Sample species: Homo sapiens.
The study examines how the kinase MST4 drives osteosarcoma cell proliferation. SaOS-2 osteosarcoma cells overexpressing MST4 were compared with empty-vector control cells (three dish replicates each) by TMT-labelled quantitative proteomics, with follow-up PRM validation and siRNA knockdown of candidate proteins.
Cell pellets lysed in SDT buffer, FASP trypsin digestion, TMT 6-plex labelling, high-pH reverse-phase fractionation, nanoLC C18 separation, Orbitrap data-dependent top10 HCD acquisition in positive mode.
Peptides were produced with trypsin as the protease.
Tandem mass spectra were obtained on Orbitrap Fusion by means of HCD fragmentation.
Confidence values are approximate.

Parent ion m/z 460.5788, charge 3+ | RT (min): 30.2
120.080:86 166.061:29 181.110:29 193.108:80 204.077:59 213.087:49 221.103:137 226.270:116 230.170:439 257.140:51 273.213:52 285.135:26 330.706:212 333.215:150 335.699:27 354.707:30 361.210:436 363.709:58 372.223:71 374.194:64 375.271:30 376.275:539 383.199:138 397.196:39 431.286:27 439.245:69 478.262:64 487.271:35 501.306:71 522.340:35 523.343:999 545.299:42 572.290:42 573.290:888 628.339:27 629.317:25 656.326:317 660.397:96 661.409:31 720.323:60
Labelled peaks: 376.275 y1 +K[+229.1629], 523.343 y2 +F, 660.397 y3 +H, 330.706 y3 2+, 361.210 b1 +[+229.1629]-M, 573.290 b3 +PD, 720.323 b4 +M[+15.9949], 656.326 b4-CH4SO, 333.215 a1, 545.299 a3, 439.245 p-CH4SO 3+, 213.087 int. PD, 257.140 int. HF-CO, 285.135 int. HF, 120.080 imm F, 230.170 cleaved tag
Peptide matches:
* [+229.1629]-MPDM[+15.9949]HFK[+229.1629], probability 0.99
Modified residues: a TMT 6/10/11-plex tag on the N-terminus, oxidation on M4 and a TMT 6/10/11-plex tag on K7 | Formula: C56[13C]8H100N12[15N]2O15S2 | Calculated mass: 1378.7143 Da | Mass error: +0.2 ppm | Explained intensity: 77% | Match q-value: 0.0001 | Source protein: Neuroblast differentiation-associated protein AHNAK (AHNAK, Q09666) | Organism: Homo sapiens